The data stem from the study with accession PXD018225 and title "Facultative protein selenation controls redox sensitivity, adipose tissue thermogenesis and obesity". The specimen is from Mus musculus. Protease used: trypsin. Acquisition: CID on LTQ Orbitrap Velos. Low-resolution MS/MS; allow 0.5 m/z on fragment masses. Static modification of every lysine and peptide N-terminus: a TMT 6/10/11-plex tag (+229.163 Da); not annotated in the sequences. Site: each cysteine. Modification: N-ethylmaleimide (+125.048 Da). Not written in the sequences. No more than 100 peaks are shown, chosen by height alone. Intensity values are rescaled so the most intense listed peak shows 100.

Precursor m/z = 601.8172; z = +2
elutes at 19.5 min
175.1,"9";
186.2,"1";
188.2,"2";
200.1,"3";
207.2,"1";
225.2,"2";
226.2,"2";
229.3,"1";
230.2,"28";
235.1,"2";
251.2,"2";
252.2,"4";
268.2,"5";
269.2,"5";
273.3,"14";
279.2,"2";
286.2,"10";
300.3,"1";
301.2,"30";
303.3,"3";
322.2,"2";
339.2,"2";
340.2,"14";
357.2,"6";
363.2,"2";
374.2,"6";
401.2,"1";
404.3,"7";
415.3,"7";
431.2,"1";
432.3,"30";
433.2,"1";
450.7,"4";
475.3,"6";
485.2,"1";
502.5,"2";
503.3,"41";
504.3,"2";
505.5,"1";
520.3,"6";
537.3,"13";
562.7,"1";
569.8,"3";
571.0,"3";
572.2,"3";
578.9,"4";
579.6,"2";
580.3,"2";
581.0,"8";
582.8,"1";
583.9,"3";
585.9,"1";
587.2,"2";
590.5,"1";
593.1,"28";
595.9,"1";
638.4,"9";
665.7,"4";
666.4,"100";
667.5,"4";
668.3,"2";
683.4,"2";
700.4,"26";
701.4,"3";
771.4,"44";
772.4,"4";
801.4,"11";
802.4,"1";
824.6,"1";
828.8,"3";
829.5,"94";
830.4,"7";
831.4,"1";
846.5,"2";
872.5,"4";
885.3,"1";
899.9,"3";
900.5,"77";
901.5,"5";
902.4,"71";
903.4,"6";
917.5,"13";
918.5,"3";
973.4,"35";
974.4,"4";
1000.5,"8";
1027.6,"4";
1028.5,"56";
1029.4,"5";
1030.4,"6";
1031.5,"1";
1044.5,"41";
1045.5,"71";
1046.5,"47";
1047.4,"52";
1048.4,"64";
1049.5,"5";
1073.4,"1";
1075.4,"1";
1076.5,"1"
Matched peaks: 175.1 -> y1 +R; 303.3 -> y2 +Q; 374.2 -> y3 +A; 537.3 -> y4 +Y; 269.2 -> y4++; 700.4 -> y5 +Y; 771.4 -> y6 +A; 902.4 -> y7 +M; 301.2 -> b1 +A; 432.3 -> b2 +M; 503.3 -> b3 +A; 666.4 -> b4 +Y; 829.5 -> b5 +Y; 900.5 -> b6 +A; 1028.5 -> b7 +Q; 286.2 -> y2-NH3; 357.2 -> y3-NH3; 520.3 -> y4-NH3; 273.3 -> a1; 404.3 -> a2; 475.3 -> a3; 638.4 -> a4; 801.4 -> a5; 872.5 -> a6; 593.1 -> p-H2O++; 433.2 -> b2 M+1; 504.3 -> b3 M+1; 667.5 -> b4 M+1; 701.4 -> y5 M+1; 772.4 -> y6 M+1; 830.4 -> b5 M+1; 901.5 -> b6 M+1; 903.4 -> y7 M+1; 1029.4 -> b7 M+1
Peptide: AMAYYAQR
How sure: 99%
Chemical formula: C51[13C]4H84N13[15N]O14S | Explained intensity: 59% | Cleavages seen: 7 of 7 | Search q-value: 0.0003 | Protein: Hormone-sensitive lipase (Lipe, P54310) | Location: 123-130 | Neutral mass: 1201.620 Da